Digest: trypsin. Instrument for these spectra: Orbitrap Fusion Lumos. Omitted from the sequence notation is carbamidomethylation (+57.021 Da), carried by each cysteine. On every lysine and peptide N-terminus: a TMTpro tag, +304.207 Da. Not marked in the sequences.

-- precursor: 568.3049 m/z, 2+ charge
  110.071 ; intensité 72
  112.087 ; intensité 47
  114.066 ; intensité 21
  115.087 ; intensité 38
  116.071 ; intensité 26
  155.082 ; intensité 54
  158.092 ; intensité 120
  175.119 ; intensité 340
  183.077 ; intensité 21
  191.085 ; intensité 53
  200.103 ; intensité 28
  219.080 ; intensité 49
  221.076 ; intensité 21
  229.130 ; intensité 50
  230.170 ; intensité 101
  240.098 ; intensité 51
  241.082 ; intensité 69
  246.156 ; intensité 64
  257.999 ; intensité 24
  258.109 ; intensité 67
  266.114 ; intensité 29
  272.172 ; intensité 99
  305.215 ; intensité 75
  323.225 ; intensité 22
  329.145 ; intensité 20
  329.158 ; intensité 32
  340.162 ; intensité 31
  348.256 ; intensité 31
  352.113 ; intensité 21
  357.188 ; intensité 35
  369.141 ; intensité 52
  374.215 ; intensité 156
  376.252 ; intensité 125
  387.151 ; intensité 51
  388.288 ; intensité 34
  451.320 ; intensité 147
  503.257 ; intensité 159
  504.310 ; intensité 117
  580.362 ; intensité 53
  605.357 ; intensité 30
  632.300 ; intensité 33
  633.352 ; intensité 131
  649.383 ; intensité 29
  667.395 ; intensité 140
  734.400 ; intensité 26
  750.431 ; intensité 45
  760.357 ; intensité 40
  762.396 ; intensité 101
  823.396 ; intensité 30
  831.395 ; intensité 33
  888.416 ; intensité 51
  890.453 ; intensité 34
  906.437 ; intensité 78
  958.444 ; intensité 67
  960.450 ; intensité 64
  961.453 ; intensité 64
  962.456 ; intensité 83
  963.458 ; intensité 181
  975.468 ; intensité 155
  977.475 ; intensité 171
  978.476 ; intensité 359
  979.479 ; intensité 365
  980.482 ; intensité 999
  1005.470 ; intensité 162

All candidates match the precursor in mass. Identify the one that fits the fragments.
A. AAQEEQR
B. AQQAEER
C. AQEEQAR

Answer: C
b and y ions with a match: 3 for A, 5 for B and 11 for C.

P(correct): 99%
Annotated peaks:
112.087,immonium R-NH3
158.092,y1-NH3
175.119,y1
229.130,y2-NH3
246.156,y2
305.215,tag ion
329.145,int(EQA)
348.256,a1
357.188,y3-NH3
369.141,int(QEE-H2O)
374.215,y3
376.252,b1
387.151,int(QEE)
503.257,y4
504.310,b2
605.357,a3
632.300,y5
633.352,b3
734.400,a4
760.357,y6
762.396,b4
890.453,b5